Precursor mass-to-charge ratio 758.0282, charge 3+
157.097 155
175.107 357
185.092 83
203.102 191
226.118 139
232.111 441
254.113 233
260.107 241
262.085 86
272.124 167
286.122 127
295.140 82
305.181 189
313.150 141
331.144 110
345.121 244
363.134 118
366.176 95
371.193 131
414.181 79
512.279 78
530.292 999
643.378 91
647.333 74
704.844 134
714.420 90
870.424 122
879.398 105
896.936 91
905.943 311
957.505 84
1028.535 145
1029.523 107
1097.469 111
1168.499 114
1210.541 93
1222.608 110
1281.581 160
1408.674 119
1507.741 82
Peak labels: 305.181 y3 | 530.292 y5 | 643.378 y6 | 714.420 y7 | 957.505 y9 | 1028.535 y10 | 1222.608 y12 | 647.333 y13^2 | 1408.674 y14 | 704.844 y14^2 | 1507.741 y15 | 870.424 y17^2 | 905.943 y18^2 | 203.102 b2 | 363.134 b3 | 512.279 y5-H2O | 896.936 y18-H2O^2 | 185.092 b2-H2O | 345.121 b3-H2O | 175.107 a2 | 226.118 PQ internal | 232.111 C[+57.0215]V-CO internal | 260.107 C[+57.0215]V internal | 262.085 TC[+57.0215] internal | 295.140 PQS-H2O internal | 313.150 PQS internal | 331.144 C[+57.0215]VA internal
Top candidate: TTC[+57.0215]VATMVN[+0.9840]AGHAENALPQSAK (0.98)
Mods: carbamidomethylation on C3 and deamidation on N9
Chemical formula: C93H154N28O34S2
Precursor error: +0.2 ppm
Explained intensity: 75%
Bonds covered: 14 of 21
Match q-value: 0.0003
Neutral mass: 2271.063 Da
Order taken from the database: T6-M7, G11-H12, E14-N15, P18-Q19, S20-K22

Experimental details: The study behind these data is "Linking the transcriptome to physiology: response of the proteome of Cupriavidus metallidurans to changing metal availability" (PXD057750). The sample is from Cupriavidus metallidurans CH34. The protein sample was treated with trypsin for digestion. Fragment spectra were generated by HCD and measured on Orbitrap Exploris 480.